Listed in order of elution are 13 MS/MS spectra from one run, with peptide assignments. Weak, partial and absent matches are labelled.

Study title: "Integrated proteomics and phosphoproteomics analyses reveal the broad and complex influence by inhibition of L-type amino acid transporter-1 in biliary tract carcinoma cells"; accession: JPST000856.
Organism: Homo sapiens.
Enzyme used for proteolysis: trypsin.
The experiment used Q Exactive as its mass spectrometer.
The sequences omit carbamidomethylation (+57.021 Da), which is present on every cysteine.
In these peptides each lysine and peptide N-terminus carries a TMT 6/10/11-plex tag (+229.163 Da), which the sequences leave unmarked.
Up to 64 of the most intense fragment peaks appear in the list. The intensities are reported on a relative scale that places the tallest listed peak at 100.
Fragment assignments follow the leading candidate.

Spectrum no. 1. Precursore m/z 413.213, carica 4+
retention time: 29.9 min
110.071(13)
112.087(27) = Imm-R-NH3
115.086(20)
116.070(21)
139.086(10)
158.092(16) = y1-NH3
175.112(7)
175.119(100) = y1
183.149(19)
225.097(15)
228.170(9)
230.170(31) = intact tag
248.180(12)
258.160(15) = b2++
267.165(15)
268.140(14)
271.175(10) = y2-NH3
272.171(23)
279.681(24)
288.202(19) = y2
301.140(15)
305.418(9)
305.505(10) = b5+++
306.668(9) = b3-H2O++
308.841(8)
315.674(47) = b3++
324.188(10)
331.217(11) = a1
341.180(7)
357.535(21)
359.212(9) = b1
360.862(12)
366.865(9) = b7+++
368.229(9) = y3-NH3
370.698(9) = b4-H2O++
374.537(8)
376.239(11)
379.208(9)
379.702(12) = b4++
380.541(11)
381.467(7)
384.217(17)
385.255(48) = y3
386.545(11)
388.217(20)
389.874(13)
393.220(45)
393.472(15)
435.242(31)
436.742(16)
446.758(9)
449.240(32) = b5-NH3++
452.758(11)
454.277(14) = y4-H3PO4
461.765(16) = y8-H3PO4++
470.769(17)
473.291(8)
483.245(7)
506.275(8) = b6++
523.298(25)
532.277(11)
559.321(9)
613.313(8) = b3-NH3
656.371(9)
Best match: ERDQRPSS[Phospho]PIR
Estimated probability: 95%
Explained intensity: 44%
Protein match: Zinc finger CCCH domain-containing protein 13 (ZC3H13, Q5T200)

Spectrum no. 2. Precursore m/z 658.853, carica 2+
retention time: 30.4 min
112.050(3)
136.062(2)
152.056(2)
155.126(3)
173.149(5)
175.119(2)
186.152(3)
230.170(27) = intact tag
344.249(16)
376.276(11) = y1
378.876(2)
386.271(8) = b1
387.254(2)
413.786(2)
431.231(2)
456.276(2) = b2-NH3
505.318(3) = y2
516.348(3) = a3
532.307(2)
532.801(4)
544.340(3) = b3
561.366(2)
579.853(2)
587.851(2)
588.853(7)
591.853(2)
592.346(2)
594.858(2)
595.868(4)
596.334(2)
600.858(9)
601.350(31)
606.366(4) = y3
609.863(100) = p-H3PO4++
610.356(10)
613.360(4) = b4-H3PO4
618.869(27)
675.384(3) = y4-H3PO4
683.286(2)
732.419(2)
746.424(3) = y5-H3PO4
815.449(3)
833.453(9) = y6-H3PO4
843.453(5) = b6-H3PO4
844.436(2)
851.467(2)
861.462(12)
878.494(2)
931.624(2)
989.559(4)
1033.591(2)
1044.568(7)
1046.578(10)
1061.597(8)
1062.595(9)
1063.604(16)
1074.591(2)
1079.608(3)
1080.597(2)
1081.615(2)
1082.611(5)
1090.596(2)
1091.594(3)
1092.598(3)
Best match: RSAS[Phospho]TEK
Estimated probability: 98%
Explained intensity: 42%
Protein match: MAP7 domain-containing protein 3 (MAP7D3, Q8IWC1)

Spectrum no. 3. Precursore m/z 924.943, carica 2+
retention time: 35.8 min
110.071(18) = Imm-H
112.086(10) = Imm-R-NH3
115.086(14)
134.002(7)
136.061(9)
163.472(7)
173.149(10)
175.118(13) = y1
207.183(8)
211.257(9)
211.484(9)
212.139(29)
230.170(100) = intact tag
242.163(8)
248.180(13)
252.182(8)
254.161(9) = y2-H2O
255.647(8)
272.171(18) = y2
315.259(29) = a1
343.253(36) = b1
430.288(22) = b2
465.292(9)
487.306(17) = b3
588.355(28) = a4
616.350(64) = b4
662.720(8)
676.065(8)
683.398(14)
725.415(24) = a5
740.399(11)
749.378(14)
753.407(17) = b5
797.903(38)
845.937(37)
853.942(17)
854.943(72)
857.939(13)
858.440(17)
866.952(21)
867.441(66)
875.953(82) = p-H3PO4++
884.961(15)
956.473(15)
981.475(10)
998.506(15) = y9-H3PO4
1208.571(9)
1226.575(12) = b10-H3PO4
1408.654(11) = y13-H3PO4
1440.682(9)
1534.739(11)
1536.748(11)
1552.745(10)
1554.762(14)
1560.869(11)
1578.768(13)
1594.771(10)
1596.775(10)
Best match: LSGEHSESST[Phospho]PRPR
Estimated probability: 50%
Lower-ranked matches: LSGEHSESS[Phospho]TPRPR 20%; LSGEHSES[Phospho]STPRPR 15%; LSGEHS[Phospho]ESSTPRPR 10%
Same sequence; the site is what is uncertain.
Protein match: Pogo transposable element with ZNF domain (POGZ, Q7Z3K3)

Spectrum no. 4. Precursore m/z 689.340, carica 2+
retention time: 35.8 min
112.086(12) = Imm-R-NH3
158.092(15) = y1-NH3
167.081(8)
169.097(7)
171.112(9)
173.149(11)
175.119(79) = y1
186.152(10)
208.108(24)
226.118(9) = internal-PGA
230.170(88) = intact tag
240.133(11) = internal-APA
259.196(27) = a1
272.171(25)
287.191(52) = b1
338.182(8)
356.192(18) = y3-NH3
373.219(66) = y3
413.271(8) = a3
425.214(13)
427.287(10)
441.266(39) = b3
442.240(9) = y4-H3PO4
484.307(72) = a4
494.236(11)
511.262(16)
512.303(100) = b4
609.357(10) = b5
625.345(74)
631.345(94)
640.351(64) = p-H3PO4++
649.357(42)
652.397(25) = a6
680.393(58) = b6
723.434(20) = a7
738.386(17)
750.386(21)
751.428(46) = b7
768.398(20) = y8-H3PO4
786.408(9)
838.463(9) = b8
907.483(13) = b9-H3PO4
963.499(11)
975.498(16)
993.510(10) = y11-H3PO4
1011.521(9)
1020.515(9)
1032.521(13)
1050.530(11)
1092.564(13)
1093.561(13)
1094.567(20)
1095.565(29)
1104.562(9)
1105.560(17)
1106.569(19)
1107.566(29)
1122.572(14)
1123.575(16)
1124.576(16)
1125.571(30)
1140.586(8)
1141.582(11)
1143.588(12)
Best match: GPGAPAASS[Phospho]PTR
Estimated probability: 99%
Explained intensity: 55%
Protein match: Beta/gamma crystallin domain-containing protein 2 (CRYBG2, Q8N1P7)

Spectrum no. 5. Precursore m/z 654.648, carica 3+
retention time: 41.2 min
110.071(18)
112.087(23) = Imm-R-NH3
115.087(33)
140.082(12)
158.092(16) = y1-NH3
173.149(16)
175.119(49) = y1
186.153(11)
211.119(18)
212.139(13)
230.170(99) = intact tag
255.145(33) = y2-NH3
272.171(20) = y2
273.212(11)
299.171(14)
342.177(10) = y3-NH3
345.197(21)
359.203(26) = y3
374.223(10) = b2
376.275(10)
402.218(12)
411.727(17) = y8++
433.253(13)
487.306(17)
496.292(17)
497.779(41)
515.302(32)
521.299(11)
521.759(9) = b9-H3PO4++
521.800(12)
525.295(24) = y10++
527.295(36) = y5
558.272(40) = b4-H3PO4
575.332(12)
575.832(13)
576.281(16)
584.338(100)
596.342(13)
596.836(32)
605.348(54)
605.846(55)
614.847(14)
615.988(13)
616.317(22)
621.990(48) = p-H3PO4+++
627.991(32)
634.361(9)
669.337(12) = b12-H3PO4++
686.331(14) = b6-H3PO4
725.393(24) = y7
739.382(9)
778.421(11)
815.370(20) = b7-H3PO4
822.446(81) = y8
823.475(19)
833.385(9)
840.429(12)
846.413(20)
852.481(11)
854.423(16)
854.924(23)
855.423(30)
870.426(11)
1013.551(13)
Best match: SGS[Phospho]DAGEARPPTPASPR
Estimated probability: 95%
Lower-ranked matches: S[Phospho]GSDAGEARPPTPASPR 5%
Same sequence; the site is what is uncertain.
Explained intensity: 40%
Protein match: Signal-induced proliferation-associated protein 1 (SIPA1, Q96FS4)

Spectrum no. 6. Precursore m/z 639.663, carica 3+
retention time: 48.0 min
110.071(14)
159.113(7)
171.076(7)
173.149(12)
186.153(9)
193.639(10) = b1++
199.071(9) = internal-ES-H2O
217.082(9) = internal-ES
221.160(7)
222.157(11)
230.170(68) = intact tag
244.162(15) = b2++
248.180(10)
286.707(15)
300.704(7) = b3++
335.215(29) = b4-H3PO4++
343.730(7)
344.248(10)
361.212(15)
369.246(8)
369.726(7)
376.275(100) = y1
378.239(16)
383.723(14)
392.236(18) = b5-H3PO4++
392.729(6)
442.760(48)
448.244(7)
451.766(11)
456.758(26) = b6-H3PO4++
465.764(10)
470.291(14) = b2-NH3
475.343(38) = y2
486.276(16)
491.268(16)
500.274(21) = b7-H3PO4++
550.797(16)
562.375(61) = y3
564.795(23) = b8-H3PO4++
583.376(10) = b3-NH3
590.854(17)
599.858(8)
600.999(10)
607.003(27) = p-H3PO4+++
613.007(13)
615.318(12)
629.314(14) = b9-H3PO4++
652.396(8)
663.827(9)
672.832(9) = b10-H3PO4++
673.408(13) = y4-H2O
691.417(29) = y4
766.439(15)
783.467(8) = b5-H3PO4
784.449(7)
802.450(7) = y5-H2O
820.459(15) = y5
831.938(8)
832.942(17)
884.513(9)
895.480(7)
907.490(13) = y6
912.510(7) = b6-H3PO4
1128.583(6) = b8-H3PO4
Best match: RTLS[Phospho]NESEESVK
Estimated probability: 99%
Explained intensity: 58%
Protein match: Lysine-specific demethylase 2B (KDM2B, Q8NHM5)

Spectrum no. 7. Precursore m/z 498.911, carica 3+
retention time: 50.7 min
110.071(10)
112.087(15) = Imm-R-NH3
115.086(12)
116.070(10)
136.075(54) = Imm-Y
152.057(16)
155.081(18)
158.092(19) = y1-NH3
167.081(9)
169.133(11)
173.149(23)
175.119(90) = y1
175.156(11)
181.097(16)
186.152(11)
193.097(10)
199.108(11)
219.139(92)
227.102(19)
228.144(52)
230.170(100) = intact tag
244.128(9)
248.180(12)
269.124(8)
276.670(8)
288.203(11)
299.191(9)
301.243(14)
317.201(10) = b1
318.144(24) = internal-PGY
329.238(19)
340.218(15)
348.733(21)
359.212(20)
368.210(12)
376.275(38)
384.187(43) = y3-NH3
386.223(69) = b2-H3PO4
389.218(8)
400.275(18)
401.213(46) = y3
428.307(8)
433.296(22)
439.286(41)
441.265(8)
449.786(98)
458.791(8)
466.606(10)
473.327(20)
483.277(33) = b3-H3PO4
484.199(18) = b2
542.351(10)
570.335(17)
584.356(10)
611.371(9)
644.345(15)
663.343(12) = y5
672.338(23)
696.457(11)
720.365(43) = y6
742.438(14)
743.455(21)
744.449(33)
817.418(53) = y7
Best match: SS[Phospho]PPPGYVPER
Estimated probability: 98%
Explained intensity: 40%
Protein match: Mitogen-activated protein kinase kinase kinase 3 (MAP3K3, Q99759)

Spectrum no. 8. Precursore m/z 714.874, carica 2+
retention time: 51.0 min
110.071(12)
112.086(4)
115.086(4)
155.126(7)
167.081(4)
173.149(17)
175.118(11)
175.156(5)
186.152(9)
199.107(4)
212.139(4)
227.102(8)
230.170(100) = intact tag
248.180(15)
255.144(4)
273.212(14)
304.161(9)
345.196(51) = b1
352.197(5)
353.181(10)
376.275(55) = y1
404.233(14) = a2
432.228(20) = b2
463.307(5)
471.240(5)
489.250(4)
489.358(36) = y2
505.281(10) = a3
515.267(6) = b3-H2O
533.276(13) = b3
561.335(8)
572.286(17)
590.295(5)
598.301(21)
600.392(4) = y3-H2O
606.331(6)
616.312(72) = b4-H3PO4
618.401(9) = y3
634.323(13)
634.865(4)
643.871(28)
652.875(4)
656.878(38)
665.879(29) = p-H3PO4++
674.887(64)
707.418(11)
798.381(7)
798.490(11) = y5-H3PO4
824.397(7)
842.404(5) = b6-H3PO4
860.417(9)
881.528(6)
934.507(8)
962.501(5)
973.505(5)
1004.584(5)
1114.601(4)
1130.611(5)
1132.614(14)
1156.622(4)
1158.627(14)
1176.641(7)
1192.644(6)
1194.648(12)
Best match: DSTT[Phospho]PEIK
Estimated probability: 99%
Explained intensity: 47%
Protein match: Probable RNA-binding protein 19 (RBM19, Q9Y4C8)

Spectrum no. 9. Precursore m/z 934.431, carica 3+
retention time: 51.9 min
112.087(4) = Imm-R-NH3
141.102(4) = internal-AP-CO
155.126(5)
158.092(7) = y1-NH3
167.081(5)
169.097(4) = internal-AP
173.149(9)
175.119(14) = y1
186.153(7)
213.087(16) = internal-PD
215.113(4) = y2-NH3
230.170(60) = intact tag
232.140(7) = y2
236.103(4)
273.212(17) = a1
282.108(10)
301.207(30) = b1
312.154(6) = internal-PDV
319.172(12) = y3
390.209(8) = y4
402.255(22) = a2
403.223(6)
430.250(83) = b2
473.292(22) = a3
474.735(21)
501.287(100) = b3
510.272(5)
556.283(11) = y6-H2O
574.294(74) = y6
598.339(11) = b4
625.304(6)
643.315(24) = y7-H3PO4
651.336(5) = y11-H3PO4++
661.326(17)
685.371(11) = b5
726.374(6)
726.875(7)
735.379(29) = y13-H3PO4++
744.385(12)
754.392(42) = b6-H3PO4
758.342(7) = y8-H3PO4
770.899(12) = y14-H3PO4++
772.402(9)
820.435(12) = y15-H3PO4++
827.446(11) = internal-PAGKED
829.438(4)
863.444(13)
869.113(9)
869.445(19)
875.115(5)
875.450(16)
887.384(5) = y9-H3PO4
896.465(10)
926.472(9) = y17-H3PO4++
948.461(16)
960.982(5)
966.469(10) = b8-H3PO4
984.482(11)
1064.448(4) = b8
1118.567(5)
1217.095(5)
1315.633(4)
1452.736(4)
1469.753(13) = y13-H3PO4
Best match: AEAPSS[Phospho]PDVAPAGKEDS[Phospho]PSASGR
Estimated probability: 98%
Explained intensity: 74%
Protein match: PHD and RING finger domain-containing protein 1 (PHRF1, Q9P1Y6)

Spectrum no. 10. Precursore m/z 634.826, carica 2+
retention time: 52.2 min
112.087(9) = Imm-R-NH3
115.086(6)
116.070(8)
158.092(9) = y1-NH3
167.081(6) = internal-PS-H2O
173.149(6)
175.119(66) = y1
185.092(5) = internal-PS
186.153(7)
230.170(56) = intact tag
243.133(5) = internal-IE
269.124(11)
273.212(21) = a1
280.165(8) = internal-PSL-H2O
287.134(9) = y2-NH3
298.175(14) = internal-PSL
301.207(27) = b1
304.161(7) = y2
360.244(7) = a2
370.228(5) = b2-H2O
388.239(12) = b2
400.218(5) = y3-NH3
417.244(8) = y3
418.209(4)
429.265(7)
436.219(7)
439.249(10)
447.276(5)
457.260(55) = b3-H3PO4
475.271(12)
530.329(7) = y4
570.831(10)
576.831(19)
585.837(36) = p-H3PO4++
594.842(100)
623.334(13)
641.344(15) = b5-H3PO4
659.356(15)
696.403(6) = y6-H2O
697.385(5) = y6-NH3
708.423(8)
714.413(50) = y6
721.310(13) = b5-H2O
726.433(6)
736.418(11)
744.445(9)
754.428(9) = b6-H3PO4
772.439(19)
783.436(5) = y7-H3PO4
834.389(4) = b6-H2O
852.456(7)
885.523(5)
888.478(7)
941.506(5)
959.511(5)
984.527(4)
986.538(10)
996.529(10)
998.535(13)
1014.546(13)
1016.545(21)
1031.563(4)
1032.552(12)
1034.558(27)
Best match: ASS[Phospho]PSLIER
Estimated probability: 98%
Explained intensity: 53%
Protein match: Uncharacterized protein C1orf226 (C1orf226, A1L170)

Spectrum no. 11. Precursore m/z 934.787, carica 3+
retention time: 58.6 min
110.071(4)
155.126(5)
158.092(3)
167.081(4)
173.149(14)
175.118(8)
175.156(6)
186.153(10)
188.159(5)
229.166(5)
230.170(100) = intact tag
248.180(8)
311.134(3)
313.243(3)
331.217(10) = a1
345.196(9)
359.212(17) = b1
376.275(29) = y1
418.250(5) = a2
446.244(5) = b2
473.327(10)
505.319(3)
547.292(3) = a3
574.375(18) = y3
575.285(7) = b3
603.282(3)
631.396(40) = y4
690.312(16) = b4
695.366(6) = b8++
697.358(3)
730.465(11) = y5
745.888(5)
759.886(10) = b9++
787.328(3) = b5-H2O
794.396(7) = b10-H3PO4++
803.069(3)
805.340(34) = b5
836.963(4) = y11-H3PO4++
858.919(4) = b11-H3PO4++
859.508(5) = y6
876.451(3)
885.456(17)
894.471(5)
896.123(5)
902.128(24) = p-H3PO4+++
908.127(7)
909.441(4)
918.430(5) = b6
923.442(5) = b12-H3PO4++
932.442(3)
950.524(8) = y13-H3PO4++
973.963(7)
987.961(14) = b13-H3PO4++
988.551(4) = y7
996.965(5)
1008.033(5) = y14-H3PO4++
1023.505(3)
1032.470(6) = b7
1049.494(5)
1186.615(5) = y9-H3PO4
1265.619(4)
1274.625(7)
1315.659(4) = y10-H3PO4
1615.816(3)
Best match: ESEDDLNKES[Phospho]EEEVGPTK
Estimated probability: 99%
Explained intensity: 68%
Protein match: 17S U2 SnRNP complex component HTATSF1 (HTATSF1, O43719)

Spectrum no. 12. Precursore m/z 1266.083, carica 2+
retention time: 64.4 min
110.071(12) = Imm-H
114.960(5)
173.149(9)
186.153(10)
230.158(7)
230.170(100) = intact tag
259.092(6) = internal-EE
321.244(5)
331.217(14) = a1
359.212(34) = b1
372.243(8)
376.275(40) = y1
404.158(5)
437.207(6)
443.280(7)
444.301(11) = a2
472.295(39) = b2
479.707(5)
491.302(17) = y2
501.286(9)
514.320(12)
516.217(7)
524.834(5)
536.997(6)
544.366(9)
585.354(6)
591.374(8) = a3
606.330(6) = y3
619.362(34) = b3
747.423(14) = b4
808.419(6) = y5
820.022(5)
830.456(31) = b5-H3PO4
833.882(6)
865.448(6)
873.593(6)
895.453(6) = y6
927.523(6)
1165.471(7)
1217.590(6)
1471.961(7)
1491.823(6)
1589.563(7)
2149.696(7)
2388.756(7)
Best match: ELFQT[Phospho]PDHTEESTTDDK
Estimated probability: 85%
Lower-ranked matches: ELFQTPDHT[Phospho]EESTTDDK 10%
Same sequence; the site is what is uncertain.
Explained intensity: 66%
Protein match: Proliferation marker protein Ki-67 (MKI67, P46013)

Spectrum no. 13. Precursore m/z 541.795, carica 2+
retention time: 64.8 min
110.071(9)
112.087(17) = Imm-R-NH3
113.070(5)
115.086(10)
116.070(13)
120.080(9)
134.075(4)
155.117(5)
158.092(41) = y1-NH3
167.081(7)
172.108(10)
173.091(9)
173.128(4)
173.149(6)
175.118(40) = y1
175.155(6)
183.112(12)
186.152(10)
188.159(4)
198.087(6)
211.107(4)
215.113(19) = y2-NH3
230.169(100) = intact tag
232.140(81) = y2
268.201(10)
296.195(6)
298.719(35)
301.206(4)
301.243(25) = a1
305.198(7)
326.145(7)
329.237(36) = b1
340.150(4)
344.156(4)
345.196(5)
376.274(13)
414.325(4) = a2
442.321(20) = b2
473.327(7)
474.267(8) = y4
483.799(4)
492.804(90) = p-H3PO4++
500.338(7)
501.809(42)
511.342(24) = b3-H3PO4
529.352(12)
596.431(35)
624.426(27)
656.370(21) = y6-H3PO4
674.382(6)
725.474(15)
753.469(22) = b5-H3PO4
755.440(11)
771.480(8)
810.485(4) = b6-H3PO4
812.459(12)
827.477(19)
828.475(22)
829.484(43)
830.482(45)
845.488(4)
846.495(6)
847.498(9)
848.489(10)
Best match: VLS[Phospho]ELGR
Estimated probability: 85%
Lower-ranked matches: VLS[Phospho]LEGR 15%
These differ by one swap of neighbours.
Explained intensity: 49%
Protein match: Isoleucine--tRNA ligase, mitochondrial (IARS2, Q9NSE4)